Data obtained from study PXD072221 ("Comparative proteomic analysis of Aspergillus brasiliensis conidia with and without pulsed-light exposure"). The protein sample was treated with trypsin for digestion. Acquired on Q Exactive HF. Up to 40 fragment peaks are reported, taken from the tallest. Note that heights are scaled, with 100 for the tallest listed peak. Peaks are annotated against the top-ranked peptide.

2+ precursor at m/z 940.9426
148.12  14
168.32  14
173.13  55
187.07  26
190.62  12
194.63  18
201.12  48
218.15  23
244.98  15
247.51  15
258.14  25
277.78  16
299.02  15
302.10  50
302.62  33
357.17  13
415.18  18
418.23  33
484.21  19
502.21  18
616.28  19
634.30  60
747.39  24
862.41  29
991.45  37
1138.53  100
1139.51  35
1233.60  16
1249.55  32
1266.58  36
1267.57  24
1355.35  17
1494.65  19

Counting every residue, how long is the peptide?
Its length is 17 residues.

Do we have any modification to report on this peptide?
No reportable modification.

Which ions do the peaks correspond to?
1138.53 is y10; 634.30 is y6; 173.13 is a2; 302.10 is int GED; 201.12 is b2; 991.45 is y9; 1266.58 is y11; 418.23 is y4; 1249.55 is y11-17; 862.41 is y8; 187.07 is int GE; 258.14 is b3; 747.39 is y7; 218.15 is y2; 484.21 is b5-18; 415.18 is int LGED; 502.21 is b5

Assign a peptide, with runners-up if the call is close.
SLGEDLQFEDISEAEAK
Confidence: high

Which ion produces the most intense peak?
That peak, m/z 1138.53, is y10: the last 10 residues (FEDISEAEAK), charge 1+.